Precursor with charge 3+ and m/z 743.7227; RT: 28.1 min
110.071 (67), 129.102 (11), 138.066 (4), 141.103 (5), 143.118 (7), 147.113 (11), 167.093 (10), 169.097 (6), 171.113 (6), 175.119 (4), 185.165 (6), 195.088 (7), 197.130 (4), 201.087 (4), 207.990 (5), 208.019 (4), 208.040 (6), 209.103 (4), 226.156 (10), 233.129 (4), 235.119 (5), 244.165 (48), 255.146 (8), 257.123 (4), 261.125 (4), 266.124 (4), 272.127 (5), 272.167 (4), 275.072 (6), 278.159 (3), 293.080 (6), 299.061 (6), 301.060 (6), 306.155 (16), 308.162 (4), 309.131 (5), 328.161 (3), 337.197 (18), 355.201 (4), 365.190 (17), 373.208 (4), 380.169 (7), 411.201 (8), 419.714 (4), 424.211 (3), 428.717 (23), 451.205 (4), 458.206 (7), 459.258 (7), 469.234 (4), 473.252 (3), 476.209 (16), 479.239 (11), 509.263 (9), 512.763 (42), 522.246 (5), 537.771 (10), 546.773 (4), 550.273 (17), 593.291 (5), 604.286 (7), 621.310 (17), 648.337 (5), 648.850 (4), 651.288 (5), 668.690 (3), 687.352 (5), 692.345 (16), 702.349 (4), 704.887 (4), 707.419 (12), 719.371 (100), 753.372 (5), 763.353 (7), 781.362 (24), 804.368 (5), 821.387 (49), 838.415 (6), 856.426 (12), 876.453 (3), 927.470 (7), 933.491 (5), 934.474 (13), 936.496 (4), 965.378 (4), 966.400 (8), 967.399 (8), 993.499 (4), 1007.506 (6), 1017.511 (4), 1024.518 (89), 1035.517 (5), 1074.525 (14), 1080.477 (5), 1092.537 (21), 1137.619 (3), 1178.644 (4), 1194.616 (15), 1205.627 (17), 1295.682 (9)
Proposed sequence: VAGHNAAAELTGLPAHPYSQPK (confident, 99%)
Elemental formula: C99H153N29O30
Monoisotopic mass: 2228.1338 Da
Precursor error: +5.6 ppm
Share of listed intensity explained: 79%
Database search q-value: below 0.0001
Precursor neutral mass: 2228.146 Da
Order taken from the database: V1-A2, G3-H4, P17-Y18, S19-Q20
Fragment ions: y1 (147.113), y2 (244.165), y4 (459.258), y6 (719.371), y7 (856.426), y7^2 (428.717), y8 (927.470), y9 (1024.518), y9^2 (512.763), y10 (1137.619), y11 (1194.616), y12 (1295.682), y12^2 (648.337), y13^2 (704.887), b2 (171.113), b4 (365.190), b5 (479.239), b6 (550.273), b7 (621.310), b8 (692.345), b9 (821.387), b9^2 (411.201), b10 (934.474), b11 (1035.517), b12 (1092.537), b12^2 (546.773), b13 (1205.627), b15^2 (687.352), b20^2 (993.499), y1-H2O (129.102), y2-H2O (226.156), y3-NH3 (355.201), y6-NH3 (702.349), y7-H2O (838.415), y7-H2O^2 (419.714), y9-NH3 (1007.506), b7-NH3 (604.286), b9-NH3 (804.368), b11-H2O (1017.511), b11-H2O^2 (509.263), b12-H2O (1074.525), b12-H2O^2 (537.771), a2 (143.118), a4 (337.197), int(PA-CO) (141.103), int(GH-CO) (167.093), int(PA) (169.097), int(GH) (195.088), int(AE) (201.087), int(AH) (209.103), int(PY-CO) (233.129), int(HP) (235.119), int(NAA) (257.123), int(PY) (261.125), int(AGH) (266.124), int(PAH) (306.155), int(GHN) (309.131), int(NAAA) (328.161), int(AGHN) (380.169), immonium H (110.071)

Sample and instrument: For digestion, trypsin was used. The instrument in this experiment was Q Exactive; ions were fragmented by HCD.